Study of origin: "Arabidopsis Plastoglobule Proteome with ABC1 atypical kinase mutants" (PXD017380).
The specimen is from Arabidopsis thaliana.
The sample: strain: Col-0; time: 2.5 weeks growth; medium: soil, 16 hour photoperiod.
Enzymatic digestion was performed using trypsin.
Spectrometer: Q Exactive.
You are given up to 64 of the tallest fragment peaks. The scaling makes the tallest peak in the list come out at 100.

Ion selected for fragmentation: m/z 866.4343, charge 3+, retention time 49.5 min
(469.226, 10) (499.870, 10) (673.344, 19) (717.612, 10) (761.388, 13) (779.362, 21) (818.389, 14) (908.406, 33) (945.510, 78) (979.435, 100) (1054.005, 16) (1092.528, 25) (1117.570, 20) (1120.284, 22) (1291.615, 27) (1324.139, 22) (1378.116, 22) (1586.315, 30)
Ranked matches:
#1 SPATLQYLAPYTGAALAEYFMYR: probable
Modifications: none | Mass error: +5.3 ppm | Backbone bonds with an ion: 8 of 22 | Protein's organism: Arabidopsis thaliana | Precursor neutral mass: 2596.281 Da | Specificity: one end was not made by the enzyme | Order not fixed by the main ion series: S1-Y7, L8-A9, P10-T12, G13-A15, Y19-F20, M21-R23
Peaks accounted for:
469.226,y3
761.388,b7
779.362,y5
818.389,y14-NH3²⁺
908.406,y6
945.510,b9
979.435,y7
1092.528,y8
1291.615,y11